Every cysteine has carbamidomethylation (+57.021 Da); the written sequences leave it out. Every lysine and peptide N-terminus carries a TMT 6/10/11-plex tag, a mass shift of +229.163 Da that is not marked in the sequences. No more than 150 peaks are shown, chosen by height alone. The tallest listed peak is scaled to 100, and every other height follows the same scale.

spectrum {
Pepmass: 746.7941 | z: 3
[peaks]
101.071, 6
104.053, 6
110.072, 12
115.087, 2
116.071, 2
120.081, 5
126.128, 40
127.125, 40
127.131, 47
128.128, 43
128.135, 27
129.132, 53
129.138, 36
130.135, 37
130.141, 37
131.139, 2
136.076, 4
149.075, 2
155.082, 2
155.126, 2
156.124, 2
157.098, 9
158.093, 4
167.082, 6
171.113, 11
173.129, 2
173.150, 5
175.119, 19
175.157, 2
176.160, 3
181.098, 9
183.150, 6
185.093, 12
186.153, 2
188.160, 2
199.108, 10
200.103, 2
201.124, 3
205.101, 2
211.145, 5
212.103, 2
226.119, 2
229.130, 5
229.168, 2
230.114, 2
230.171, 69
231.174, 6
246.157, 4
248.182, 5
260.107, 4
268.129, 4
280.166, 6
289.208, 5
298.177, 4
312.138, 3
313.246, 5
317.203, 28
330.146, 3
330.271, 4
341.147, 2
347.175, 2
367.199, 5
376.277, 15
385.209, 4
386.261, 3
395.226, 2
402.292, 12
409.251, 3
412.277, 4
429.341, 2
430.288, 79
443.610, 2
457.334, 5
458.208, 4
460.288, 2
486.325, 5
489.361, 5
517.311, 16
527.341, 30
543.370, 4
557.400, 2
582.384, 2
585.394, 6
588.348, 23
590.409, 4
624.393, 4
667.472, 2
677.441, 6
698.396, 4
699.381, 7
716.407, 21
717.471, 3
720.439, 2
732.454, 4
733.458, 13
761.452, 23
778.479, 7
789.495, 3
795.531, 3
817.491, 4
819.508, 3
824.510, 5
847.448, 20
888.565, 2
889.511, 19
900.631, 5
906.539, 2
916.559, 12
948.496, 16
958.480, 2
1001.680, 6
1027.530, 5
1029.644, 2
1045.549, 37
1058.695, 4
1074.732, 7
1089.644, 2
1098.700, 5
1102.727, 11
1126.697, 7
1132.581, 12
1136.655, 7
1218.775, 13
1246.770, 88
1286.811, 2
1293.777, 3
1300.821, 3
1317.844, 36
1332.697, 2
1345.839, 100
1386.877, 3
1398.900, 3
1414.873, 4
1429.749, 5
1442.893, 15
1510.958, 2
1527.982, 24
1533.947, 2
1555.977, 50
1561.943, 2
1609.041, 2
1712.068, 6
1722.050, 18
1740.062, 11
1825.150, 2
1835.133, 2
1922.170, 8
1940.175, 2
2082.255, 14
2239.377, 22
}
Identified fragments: 376.277 y1 +K; 489.361 y2 +L; 590.409 y3 +T; 677.441 y4 +S; 824.510 y5 +F; 1136.655 y8 +PSQ; 1922.170 y13; 317.203 b1 +S; 430.288 b2 +I; 543.370 b3 +I; 900.631 b4 +K; 1001.680 b5 +T; 1102.727 b6 +T; 1286.811 b8 +PS; 1414.873 b9 +Q; 1561.943 b10 +F; 412.277 b2-H2O; 289.208 a1; 402.292 a2; 1074.732 a6; 1386.877 a9; 1533.947 a10; 101.071 Q immonium; 120.081 F immonium; 230.171 whole tag; 126.128 reporter ion; 127.125 reporter ion; 127.131 reporter ion; 128.128 reporter ion; 128.135 reporter ion; 129.132 reporter ion; 129.138 reporter ion; 130.135 reporter ion; 130.141 reporter ion; 131.139 reporter ion; 231.174 whole tag 13C
Best candidate: SIIKTTPSQFSTLK, 99%
PTMs: only the fixed ones
Explained intensity: 40%
Bond coverage: 12 of 13
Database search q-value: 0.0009
Species: Homo sapiens
Measured neutral mass: 2237.360 Da

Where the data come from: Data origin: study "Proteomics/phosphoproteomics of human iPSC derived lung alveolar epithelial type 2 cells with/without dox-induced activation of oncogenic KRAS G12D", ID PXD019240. The origin of the sample is Homo sapiens. Sample conditions: strain: iPSC line with NKX2-1 GFP and SFTPC tdTomato reporters; material: iPSC-derived alveolar epithelial type 2 cells; genotype: doxycycline-inducible KRAS G12D in AAVS1; extract: whole proteome; tmt mix: doxycycline vs vehicle. For digestion, trypsin was used. Recorded on Q Exactive HF-X. Peaks come from MaxQuant's processed lists, in which most multiply charged fragments are given as 1+.